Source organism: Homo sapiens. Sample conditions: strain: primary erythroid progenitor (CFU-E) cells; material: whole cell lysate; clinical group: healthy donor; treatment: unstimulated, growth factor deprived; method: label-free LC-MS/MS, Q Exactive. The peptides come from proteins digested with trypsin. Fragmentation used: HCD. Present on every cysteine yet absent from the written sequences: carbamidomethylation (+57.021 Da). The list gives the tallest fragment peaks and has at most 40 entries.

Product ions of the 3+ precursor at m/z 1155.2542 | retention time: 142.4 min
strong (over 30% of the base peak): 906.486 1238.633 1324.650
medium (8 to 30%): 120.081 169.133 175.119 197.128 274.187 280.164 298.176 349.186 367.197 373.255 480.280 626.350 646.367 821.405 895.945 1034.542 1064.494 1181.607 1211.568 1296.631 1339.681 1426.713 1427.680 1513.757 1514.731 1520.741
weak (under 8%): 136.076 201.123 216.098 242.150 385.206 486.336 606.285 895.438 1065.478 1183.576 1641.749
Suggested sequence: VVQELDHGGEFIPVTSLQSSTGFQPYCLVVR at M+1 90%
Chemical formula: C155H240N40O48S
Monoisotopic mass: 3461.7289 Da
Share of listed intensity explained: 82%
Backbone bonds with an ion: 15 of 30
Taxon: Homo sapiens
Observed mass: 3462.741 Da (M+1 peak)
Fragment matches:
mz,ion
120.081,F immonium
136.076,Y immonium
169.133,int. PV-CO
175.119,y1
197.128,int. PV
201.123,int. VT
216.098,int. QS
242.150,int. LQ
274.187,y2
280.164,int. PVT-H2O
298.176,int. PVT
373.255,y3
385.206,int. PVTS
486.336,y4
606.285,b11++
626.350,int. PVTSLQ
646.367,y5
821.405,b7
906.486,y7
1034.542,y8
1064.494,b10
1181.607,y9
1183.576,a11
1211.568,b11
1238.633,y10
1324.650,b12
1339.681,y11
1426.713,y12